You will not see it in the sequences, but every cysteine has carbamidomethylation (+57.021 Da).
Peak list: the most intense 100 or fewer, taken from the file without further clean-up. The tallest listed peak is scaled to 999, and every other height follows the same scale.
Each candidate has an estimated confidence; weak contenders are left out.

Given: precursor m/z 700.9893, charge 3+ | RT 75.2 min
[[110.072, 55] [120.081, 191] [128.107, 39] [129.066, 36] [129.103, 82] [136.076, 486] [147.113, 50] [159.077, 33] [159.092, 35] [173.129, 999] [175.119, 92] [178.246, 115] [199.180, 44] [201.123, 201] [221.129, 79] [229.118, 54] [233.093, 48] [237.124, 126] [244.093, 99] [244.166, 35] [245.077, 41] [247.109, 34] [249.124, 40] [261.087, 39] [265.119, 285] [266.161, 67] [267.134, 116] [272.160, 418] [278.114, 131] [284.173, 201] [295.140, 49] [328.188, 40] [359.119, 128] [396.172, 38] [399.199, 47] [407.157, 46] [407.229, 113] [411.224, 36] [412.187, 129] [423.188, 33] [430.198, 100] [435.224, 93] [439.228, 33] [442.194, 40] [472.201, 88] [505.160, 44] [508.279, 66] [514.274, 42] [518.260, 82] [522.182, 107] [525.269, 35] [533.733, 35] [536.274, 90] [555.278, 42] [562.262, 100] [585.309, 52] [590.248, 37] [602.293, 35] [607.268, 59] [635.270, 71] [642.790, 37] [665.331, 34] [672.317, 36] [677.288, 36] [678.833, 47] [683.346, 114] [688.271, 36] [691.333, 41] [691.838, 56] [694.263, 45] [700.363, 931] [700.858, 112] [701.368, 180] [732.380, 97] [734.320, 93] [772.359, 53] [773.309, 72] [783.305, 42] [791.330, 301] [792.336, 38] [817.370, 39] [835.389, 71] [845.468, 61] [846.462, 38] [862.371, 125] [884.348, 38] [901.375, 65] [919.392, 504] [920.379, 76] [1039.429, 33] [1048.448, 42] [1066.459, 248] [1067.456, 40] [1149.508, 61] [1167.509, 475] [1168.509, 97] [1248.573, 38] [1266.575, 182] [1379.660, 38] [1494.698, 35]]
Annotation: 147.113 y(1), 284.173 y(2), 399.199 y(3), 562.262 y(4), 677.288 y(5), 791.330 y(7), 396.172 y(7)++, 862.371 y(8), 919.392 y(9), 1066.459 y(10), 533.733 y(10)++, 1167.509 y(11), 1266.575 y(12), 1379.660 y(13), 1494.698 y(14), 201.123 b(2), 607.268 b(5), 835.389 b(7), 129.103 y(1)-H2O, 266.161 y(2)-H2O, 901.375 y(9)-H2O, 1048.448 y(10)-H2O, 1248.573 y(12)-H2O, 590.248 b(5)-NH3, 817.370 b(7)-H2O, 173.129 a(2), 129.066 int. GA, 221.129 int. TF-CO, 229.118 int. DL, 244.093 int. NE, 245.077 int. ED, 249.124 int. TF, 278.114 int. YN, 328.188 int. DLV, 359.119 int. NED, 407.157 int. YNE, 472.201 int. NEDL, 522.182 int. YNED, 110.072 immonium H, 120.081 immonium F, 136.076 immonium Y, 792.336 y(7) iso1, 1067.456 y(10) iso1, 1168.509 y(11) iso1
Match: SIYNEDLVTFGAGGDYDHK - firm
Modifications: none | Elemental formula: C93H133N23O33 | Calculated monoisotopic mass: 2099.9436 Da | Precursor mass error: +1.2 ppm | Intensity explained: 54% | Termini: one end was not made by the enzyme | Order not shown by the fragments: S1-I2, Y3-E5

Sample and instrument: Sampled organism(s): Moorella thermoacetica ATCC 39073. Sample conditions: strain: ATCC 39073. Protein digestion was performed with trypsin. The peptide ions were fragmented by HCD; the mass spectrometer was Orbitrap Fusion Lumos.